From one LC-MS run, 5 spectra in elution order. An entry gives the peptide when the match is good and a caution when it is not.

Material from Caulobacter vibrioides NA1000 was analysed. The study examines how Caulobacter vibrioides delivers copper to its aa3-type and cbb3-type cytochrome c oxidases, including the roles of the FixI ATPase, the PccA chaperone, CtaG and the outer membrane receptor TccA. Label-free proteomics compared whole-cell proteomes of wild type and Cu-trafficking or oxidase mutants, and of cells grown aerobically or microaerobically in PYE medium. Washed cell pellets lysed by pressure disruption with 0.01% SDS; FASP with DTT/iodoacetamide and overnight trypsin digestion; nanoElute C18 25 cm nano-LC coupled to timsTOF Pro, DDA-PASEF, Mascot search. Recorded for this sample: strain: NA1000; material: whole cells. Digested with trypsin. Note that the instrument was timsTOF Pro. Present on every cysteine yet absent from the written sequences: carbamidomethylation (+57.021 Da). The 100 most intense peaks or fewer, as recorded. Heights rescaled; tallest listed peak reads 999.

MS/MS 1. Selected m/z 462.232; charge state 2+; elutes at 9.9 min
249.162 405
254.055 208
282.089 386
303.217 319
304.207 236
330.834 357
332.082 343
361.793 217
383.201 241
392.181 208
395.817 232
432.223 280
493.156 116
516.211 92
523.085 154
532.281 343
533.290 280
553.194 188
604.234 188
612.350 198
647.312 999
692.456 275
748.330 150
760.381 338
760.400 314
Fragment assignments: a2 at 249.162; y6 at 647.312; y7 at 760.400
Proposed peptide: YLNRSEAA
Confidence in the match: medium
Alternatives: none close

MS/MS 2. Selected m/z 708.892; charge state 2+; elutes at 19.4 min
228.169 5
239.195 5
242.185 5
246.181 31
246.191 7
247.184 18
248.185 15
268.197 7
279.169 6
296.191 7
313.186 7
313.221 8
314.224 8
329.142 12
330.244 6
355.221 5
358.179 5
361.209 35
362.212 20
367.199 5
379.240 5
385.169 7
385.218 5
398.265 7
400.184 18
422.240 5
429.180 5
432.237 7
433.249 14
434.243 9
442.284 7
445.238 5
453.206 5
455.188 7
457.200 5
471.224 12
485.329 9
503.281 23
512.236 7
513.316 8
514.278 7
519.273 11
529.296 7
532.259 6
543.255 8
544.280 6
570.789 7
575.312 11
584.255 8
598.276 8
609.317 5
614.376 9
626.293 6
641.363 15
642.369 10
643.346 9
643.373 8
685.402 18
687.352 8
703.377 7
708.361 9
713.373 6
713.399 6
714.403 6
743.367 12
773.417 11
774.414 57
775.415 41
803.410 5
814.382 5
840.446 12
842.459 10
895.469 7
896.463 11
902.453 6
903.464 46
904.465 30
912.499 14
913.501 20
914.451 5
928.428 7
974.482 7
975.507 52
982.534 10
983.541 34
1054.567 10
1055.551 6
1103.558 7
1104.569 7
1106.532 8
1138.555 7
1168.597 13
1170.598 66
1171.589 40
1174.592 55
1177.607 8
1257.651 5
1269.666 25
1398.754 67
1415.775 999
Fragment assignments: none
Proposed peptide: unassigned
Several fragments fit a peptide of similar m/z: KIAQAEAQAAADVK/2 at m/z 707.38, with b2 at 242.185; y2 at 246.181; b3 at 313.221; y3 at 361.209; y5 at 503.281; b6 at 641.363; y8 at 773.417; y9 at 902.453; b10 at 982.534; b12 at 1168.597

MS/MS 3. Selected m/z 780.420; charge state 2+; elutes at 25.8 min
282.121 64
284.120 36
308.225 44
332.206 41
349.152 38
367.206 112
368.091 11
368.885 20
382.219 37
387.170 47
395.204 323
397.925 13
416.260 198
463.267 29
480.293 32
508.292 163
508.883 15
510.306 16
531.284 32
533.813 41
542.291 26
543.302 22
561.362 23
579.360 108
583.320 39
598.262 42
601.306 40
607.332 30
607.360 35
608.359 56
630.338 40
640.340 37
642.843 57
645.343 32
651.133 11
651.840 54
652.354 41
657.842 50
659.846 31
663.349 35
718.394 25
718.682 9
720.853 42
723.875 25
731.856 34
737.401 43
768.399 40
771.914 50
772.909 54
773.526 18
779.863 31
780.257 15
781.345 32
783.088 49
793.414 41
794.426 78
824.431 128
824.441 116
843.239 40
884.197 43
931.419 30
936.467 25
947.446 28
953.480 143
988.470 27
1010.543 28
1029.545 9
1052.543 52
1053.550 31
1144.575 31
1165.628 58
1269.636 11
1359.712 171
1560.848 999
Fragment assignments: none
Proposed peptide: no reliable match

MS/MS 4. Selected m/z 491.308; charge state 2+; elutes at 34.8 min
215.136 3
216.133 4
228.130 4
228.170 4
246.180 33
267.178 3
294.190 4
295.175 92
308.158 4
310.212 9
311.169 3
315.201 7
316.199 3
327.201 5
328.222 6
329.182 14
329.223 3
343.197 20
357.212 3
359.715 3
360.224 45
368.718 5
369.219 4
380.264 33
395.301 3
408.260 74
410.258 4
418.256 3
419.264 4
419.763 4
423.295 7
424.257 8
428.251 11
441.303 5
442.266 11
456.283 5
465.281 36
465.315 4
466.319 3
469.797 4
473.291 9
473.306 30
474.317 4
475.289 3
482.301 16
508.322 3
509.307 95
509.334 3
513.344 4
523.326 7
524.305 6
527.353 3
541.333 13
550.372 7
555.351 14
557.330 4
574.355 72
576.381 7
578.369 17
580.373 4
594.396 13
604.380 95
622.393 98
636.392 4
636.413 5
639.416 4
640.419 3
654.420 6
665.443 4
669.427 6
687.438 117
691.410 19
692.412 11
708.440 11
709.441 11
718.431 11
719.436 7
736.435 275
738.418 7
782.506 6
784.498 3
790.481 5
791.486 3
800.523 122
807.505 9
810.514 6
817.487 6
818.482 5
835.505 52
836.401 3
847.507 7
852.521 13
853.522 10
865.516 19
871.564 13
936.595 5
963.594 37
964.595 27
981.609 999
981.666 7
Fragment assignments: none
Proposed peptide: not identified

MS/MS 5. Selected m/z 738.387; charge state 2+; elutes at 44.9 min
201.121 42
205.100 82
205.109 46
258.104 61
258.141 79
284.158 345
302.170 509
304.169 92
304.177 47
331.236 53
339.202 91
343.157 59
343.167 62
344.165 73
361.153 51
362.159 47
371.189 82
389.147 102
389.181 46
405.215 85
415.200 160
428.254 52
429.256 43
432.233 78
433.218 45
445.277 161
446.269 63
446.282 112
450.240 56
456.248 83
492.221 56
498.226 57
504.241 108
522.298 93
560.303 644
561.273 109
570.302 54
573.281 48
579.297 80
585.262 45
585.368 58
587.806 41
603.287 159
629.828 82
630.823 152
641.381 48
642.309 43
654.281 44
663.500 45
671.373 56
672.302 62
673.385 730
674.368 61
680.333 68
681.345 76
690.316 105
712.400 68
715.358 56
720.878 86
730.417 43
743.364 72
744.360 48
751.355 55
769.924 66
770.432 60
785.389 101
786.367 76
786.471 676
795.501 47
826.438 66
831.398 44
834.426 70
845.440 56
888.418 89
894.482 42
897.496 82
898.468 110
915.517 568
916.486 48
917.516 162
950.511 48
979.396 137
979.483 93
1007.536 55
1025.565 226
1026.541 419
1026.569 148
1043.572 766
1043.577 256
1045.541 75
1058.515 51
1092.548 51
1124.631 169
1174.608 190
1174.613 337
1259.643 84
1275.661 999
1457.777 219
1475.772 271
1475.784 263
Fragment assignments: none
Proposed peptide: unassigned